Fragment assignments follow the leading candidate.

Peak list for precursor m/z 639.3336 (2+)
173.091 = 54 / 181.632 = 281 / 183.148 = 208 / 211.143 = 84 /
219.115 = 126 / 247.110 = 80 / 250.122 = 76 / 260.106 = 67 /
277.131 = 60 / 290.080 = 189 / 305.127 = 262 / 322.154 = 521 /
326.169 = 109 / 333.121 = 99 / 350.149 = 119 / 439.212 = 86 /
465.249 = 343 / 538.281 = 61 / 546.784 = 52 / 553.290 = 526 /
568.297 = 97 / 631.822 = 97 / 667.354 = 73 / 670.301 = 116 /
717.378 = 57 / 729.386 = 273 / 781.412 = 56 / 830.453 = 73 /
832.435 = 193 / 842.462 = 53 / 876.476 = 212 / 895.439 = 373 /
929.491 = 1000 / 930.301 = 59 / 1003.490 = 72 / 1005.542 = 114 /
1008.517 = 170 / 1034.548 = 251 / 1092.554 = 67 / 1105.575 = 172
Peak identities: 173.091 = b2, 326.169 = int. PLD, 439.212 = y3, 538.281 = y4, 553.290 = y9²⁺, 568.297 = int. PLDLE, 895.439 = y7, 1008.517 = y8, 1105.575 = y9
Call: ATPLDLEVYEK (near certain, 99%)
PTMs: none; Intensity explained: 24%; Backbone bonds with an ion: 5 of 10; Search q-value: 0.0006; Observed mass: 1276.653 Da

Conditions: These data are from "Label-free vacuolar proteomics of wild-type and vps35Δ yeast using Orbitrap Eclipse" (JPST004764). Organism: Saccharomyces cerevisiae. The sample: strain: BY4741; material: isolated vacuoles; genotype: wild type; time: stationary phase. The sample was digested using trypsin. The mass spectrometer used was Orbitrap Eclipse, with HCD as the fragmentation method.